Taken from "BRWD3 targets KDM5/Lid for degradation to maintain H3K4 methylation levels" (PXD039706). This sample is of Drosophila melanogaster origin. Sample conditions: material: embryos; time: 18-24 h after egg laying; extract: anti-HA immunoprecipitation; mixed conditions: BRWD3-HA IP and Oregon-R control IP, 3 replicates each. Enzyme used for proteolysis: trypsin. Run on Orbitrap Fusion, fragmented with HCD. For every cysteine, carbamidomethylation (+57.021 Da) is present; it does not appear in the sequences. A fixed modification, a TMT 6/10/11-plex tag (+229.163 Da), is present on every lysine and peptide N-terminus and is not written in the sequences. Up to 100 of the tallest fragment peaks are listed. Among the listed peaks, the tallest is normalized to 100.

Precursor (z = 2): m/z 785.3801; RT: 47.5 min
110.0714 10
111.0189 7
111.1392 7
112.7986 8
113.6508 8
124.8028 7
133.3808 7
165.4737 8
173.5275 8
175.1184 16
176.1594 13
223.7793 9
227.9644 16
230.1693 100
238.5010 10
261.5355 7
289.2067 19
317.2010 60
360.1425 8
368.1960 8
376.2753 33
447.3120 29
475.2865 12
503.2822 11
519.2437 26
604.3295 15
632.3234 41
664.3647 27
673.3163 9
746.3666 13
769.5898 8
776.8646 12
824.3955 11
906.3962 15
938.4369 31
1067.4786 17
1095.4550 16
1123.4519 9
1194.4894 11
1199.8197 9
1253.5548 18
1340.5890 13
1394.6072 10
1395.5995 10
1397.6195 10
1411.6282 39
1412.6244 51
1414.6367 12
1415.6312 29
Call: SWENCGCAK
Match probability: 99%
Other possibilities: -
Monoisotopic mass: 1568.7481 Da
Precursor mass error: -1.6 ppm
Intensity explained: 57%
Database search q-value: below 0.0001
Observed mass: 1568.746 Da
Annotation:
230.1693 → intact tag
289.2067 → a(1)
317.2010 → b(1)
376.2753 → y(1)
447.3120 → y(2)
475.2865 → a(2)
503.2822 → b(2)
604.3295 → a(3)
632.3234 → b(3)
664.3647 → y(4)
746.3666 → b(4)
776.8646 → prec-NH3++
824.3955 → y(5)
906.3962 → b(5)
938.4369 → y(6)
1067.4786 → y(7)
1095.4550 → a(7)
1123.4519 → b(7)
1194.4894 → b(8)
1253.5548 → y(8)